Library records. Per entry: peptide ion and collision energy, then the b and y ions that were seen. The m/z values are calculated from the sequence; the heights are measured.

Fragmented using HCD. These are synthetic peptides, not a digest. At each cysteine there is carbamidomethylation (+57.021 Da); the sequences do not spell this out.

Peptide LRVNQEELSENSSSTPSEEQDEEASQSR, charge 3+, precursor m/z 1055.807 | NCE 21
175.119	30	y1
262.151	100	y2
270.192	20	b2
390.210	60	y3
477.242	160	y4
483.304	10	b4
525.228	10	y9^2
548.279	120	y5
599.807	10	b10^2
611.362	20	b5
656.828	40	b11^2
677.321	80	y6
700.344	110	b12^2
740.405	40	b6
743.860	70	b13^2
746.313	999	y13^2
787.376	60	b14^2
796.837	220	y14^2
806.364	80	y7
837.900	210	b15^2
840.353	70	y15^2
869.448	60	b7
883.869	60	y16^2
921.391	90	y8
927.385	60	y17^2
929.943	30	b17^2
982.532	130	b8
984.407	60	y18^2
994.464	70	b18^2
1048.928	20	y19^2
1049.449	100	y9
1058.985	60	b19^2
1069.564	50	b9
1092.444	70	y20^2
1123.014	50	b20^2
1148.986	20	y21^2
1178.492	80	y10
1180.528	30	b21^2
1198.606	60	b10
1245.049	30	b22^2
1307.535	30	y11
1309.570	40	b23^2
1312.649	40	b11
1345.089	40	b24^2
1388.605	10	b25^2
1394.567	20	y12
1399.681	30	b12
1452.634	10	b26^2
1486.713	40	b13
1491.619	370	y13
1573.745	40	b14
1592.667	30	y14
1674.793	130	b15
1679.699	20	y15

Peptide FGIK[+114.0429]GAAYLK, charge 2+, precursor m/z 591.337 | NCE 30
147.113	420	y1
205.097	180	b2
260.197	240	y2
318.181	40	b3
423.260	150	y3
432.751	300	y7^2
489.293	529	y8^2
494.297	140	y4
517.803	360	y9^2
560.319	230	b4
565.334	70	y5
622.356	999	y6
688.378	90	b6
759.415	180	b7
864.494	819	y7
922.478	280	b8
977.578	160	y8
1034.599	240	y9
1035.562	180	b9

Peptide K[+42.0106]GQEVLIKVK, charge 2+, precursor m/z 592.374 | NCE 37
147.113	509	y1
228.134	989	b2
246.181	629	y2
356.193	609	b3
374.276	999	y3
485.235	380	b4
487.360	430	y4
584.304	220	b5
600.444	450	y5
697.388	250	b6
699.513	300	y6
810.472	130	b7
828.555	330	y7
956.614	210	y8
1013.635	619	y9
1037.635	60	b9

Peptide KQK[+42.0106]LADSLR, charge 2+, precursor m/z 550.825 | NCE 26
175.119	200	y1
257.161	100	b2
375.235	529	y3
427.266	150	b3
486.777	529	y8^2
490.262	110	y4
540.350	90	b4
561.299	400	y5
611.388	30	b5
674.383	509	y6
726.414	450	b6
813.446	40	b7
844.489	999	y7
926.531	30	b8
972.547	709	y8

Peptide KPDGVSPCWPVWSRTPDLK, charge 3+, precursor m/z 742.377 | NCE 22
260.197	666	y2
983.467	999	b17^2
1000.488	166	y17^2
1049.015	166	y18^2

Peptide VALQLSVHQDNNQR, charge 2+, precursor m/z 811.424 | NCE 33
171.113	280	b2
175.119	150	y1
284.197	210	b3
303.178	50	y2
412.255	260	b4
417.220	50	y3
456.208	180	y7^2
505.742	40	y8^2
525.340	80	b5
531.263	410	y4
549.258	140	y9^2
605.800	190	y10^2
612.372	30	b6
646.290	230	y5
669.829	110	y11^2
726.371	300	y12^2
761.890	130	y13^2
774.349	460	y6
848.499	80	b8
911.408	999	y7
976.557	20	b9
1010.476	360	y8
1091.584	50	b10
1097.508	939	y9
1210.592	500	y10
1338.651	160	y11
1447.729	20	b13
1451.735	40	y12

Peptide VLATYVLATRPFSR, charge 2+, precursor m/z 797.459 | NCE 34
175.119	769	y1
213.160	999	b2
262.151	80	y2
284.197	380	b3
385.245	250	b4
417.733	40	y7^2
474.275	130	y8^2
506.272	709	y4
523.809	80	y9^2
548.308	260	b5
605.341	130	y10^2
647.376	140	b6
655.864	300	y11^2
662.373	60	y5
691.383	589	y12^2
747.925	360	y13^2
760.460	40	b7
763.421	90	y6
834.458	200	y7
947.542	280	y8
1046.611	190	y9
1088.646	200	b10
1209.674	110	y10
1310.722	120	y11
1381.759	120	y12
1419.799	130	b13

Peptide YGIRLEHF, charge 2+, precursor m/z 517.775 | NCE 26
166.086	100	y1
221.092	20	b2
303.145	170	y2
407.732	10	y6^2
432.188	20	y3
435.235	999	b7^2
436.243	60	y7^2
490.277	30	b4
545.272	20	y4
603.361	30	b5
701.373	30	y5
732.404	330	b6
814.457	20	y6
869.463	150	b7
871.478	50	y7

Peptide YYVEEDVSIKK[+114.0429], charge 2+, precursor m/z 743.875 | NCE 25
261.156	190	y1
327.134	999	b2
389.251	360	y2
426.202	270	b3
502.335	110	y3
531.277	30	y8^2
555.245	140	b4
580.812	290	y9^2
589.367	450	y4
662.343	150	y10^2
684.288	70	b5
688.435	190	y5
799.314	120	b6
803.462	360	y6
898.383	100	b7
932.505	490	y7
985.415	40	b8
1061.547	859	y8
1098.499	20	b9
1160.616	809	y9
1226.594	10	b10
1323.679	40	y10

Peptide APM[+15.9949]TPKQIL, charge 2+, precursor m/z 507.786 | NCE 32
132.102	529	y1
169.097	280	b2
245.186	360	y2
316.133	100	b3
373.245	70	y3
385.697	250	b7^2
417.180	310	b4
442.239	120	b8^2
472.268	999	y8^2
501.340	100	y4
598.392	569	y5
642.328	559	b6
770.387	789	b7
846.475	290	y7
883.471	280	b8
943.528	30	y8

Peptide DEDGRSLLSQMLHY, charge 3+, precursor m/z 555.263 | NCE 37
182.081	100	y1
245.077	230	b2
319.140	999	y2
330.633	20	b6^2
432.224	150	y3
563.265	150	y4
573.226	50	b5
652.843	50	y11^2
660.258	170	b6
673.324	30	b12^2
691.323	40	y5
710.356	190	y12^2
773.342	360	b7
778.355	250	y6
886.427	100	b8
891.439	50	y7

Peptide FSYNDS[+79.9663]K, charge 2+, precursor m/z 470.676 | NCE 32
147.113	849	y1
235.108	999	b2
314.111	200	y2
429.138	60	y3
543.181	290	y4
706.244	709	y5
793.276	869	y6

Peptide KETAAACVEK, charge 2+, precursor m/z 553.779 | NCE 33
147.113	527	y1
258.145	472	b2
276.155	222	y2
359.193	83	b3
366.671	55	b7^2
375.224	111	y3
430.230	55	b4
501.267	55	b5
535.254	222	y4
572.304	83	b6
606.292	194	y5
677.329	305	y6
732.334	139	b7
748.366	333	y7
831.403	194	b8
849.413	999	y8
960.445	166	b9
978.456	666	y9